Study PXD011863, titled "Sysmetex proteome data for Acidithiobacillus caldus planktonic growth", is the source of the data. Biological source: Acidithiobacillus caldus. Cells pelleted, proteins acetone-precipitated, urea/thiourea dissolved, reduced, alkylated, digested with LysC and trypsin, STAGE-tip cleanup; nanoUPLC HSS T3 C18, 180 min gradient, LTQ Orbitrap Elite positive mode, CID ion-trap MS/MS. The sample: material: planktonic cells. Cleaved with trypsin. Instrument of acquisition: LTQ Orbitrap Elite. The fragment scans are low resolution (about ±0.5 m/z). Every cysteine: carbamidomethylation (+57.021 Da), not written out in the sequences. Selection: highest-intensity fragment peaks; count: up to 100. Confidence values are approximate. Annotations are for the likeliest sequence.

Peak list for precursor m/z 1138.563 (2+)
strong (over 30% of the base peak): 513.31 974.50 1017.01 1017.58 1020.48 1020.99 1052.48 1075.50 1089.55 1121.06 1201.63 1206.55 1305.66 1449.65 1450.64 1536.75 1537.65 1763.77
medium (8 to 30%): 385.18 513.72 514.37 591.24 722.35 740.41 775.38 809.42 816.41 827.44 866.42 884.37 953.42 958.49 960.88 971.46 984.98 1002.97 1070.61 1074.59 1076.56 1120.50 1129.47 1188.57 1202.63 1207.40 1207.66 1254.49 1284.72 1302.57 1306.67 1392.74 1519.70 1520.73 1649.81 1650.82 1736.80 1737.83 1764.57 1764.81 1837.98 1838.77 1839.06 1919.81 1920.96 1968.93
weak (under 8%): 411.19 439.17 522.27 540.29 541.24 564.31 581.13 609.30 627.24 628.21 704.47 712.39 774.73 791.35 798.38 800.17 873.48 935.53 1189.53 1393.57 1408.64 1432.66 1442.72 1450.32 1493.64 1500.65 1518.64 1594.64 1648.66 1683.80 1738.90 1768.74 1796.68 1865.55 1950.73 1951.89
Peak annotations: {"411.19": "a4+", "439.17": "b4+", "513.31": "y4+", "522.27": "b5-H2O+", "540.29": "b5+", "609.30": "b6-H2O+", "627.24": "b6+", "712.39": "a7+", "722.35": "b7-H2O+", "740.41": "b7+", "798.38": "y7-H2O+", "809.42": "b8-H2O+", "816.41": "y7+", "827.44": "b8+", "866.42": "b9-H2O+", "884.37": "b9+", "953.42": "b10-H2O+", "971.46": "b10+", "974.50": "y9+", "984.98": "y19++", "1017.01": "b20++", "1020.99": "y20++", "1052.48": "b11-H2O+", "1070.61": "b11+", "1075.50": "y10+", "1076.56": "y10+ 13C", "1129.47": "precursor-H2O++", "1188.57": "y11-H2O+", "1201.63": "b12+", "1202.63": "b12+ 13C", "1206.55": "y11+", "1207.40": "y11+ 13C", "1302.57": "b13+", "1305.66": "y12+", "1306.67": "y12+ 13C", "1392.74": "y13+", "1393.57": "y13+ 13C", "1442.72": "b15-H2O+", "1449.65": "y14+", "1500.65": "b16-NH3+", "1518.64": "y15-H2O+", "1519.70": "y15-NH3+", "1520.73": "y15-NH3+ 13C", "1536.75": "y15+", "1537.65": "y15+ 13C", "1648.66": "b17+", "1649.81": "y16+", "1650.82": "y16+ 13C", "1736.80": "y17+", "1737.83": "y17+ 13C", "1763.77": "b18+", "1837.98": "y18+", "1919.81": "b19+", "1920.96": "b19+ 13C", "1968.93": "y19+"}
Hits:
1. VHAMTSLSGSVMTGTGMDRLPK [99%]
Mods: none; Molecular formula: C94H162N28O31S3; Explained intensity: 68%; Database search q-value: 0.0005; Source protein: Carboxysome shell protein (BAE27_10680, A0A1E7YL28); Protein's organism: Acidithiobacillus caldus